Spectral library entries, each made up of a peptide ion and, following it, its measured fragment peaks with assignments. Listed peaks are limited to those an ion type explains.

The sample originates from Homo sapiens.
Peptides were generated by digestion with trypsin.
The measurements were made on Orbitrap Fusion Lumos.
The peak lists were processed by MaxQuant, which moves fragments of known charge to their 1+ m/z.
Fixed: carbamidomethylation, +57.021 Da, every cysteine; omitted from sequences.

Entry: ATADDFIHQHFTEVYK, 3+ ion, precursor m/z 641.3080
```text
120.081/7 immonium F;
129.102/10 y1-H2O;
136.075/8 immonium Y;
145.097/14 a2;
147.112/3 y1;
155.081/3 b2-H2O;
173.092/12 b2;
226.118/8 b3-H2O;
310.175/3 y2;
517.754/2 y8-NH3^2;
594.789/4 y9^2;
651.334/3 y10^2;
724.867/3 y11^2;
866.408/3 y14-H2O^2;
923.463/2 y7;
1563.759/13 y12;
1678.782/52 y13;
1749.819/100 y14;
1850.871/13 y15
```
Assignment confidence: 0.99

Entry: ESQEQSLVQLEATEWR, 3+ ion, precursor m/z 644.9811
```text
175.119/4 y1;
185.165/29 LV-CO internal;
201.123/4 SL internal;
213.160/11 LV internal;
215.139/5 LE-CO internal;
228.134/7 VQ internal;
243.134/4 LE internal;
327.130/15 b3-H2O;
341.218/9 LVQ internal;
361.197/16 y2;
386.165/4 QEQ internal;
490.240/7 y3;
507.754/10 y8-H2O^2;
591.286/31 y4;
662.324/65 y5;
671.262/10 b6-H2O;
689.274/6 b6;
773.356/11 y6-H2O;
784.345/18 b7-H2O;
791.365/100 y6;
802.360/22 b7;
883.412/7 b8-H2O;
901.426/16 b8;
904.450/70 y7;
1014.506/4 y8-H2O;
1015.489/11 y8-NH3;
1029.483/11 b9;
1032.509/54 y8;
1131.580/5 y9
```
Assignment confidence: 0.99

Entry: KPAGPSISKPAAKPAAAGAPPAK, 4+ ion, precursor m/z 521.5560
```text
129.102/100 y1-H2O;
147.112/7 y1;
169.097/14 b4-NH3^2;
394.243/7 y4-H2O;
412.255/58 y4;
489.530/7 y22^4;
538.298/7 b6;
540.314/11 y6;
553.320/8 b12^2;
611.350/28 y7;
652.375/27 y22^3;
682.388/24 y8;
738.413/17 b8;
836.478/7 b19^2;
850.478/52 y10;
866.509/17 b9;
1217.699/95 y14
```
Assignment confidence: 0.99

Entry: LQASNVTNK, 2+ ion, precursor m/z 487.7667
```text
129.102/7 y1-H2O;
216.097/3 TN internal;
225.123/5 b2-NH3;
242.150/30 b2;
261.155/3 y2;
313.186/3 b3;
362.203/10 y3;
422.219/8 y8-H2O^2;
662.347/7 y6;
733.383/100 y7;
844.417/20 y8-NH3;
861.434/4 y8
```
Assignment confidence: 0.99